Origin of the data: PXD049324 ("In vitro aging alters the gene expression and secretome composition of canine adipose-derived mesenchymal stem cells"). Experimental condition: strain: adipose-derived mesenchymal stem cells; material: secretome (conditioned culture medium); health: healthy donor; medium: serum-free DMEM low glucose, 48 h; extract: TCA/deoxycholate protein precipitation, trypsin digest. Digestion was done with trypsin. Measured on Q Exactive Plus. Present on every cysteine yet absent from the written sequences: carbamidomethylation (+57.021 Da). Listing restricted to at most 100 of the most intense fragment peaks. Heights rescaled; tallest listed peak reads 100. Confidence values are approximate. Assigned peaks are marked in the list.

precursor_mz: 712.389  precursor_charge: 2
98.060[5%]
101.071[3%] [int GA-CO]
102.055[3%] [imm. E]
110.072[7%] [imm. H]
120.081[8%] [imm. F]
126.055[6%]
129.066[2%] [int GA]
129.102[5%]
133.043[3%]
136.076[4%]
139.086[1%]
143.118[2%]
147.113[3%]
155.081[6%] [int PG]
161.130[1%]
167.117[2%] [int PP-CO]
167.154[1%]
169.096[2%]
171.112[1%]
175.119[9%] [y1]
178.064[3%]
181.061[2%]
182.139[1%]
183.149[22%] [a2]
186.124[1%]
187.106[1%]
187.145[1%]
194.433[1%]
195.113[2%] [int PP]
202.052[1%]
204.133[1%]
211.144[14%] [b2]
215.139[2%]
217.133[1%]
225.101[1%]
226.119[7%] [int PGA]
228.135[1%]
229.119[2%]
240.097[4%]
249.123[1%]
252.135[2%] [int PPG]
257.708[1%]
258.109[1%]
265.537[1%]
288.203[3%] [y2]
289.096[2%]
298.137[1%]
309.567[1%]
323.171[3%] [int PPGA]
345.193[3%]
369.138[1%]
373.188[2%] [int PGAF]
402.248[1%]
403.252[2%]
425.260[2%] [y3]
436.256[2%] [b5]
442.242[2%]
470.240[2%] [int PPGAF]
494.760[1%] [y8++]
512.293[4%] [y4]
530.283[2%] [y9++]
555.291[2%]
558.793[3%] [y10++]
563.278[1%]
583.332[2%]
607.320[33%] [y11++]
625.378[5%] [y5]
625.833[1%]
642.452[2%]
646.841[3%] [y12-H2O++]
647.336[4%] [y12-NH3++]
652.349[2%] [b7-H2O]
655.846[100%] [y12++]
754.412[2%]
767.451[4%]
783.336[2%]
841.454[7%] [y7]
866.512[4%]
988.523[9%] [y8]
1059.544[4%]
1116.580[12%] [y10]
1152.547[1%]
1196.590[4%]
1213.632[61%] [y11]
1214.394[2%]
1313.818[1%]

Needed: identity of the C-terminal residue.
It is arginine (R).

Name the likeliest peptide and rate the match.
1. IPPGAFSELSHLR [99%]

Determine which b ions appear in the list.
b2 and b5.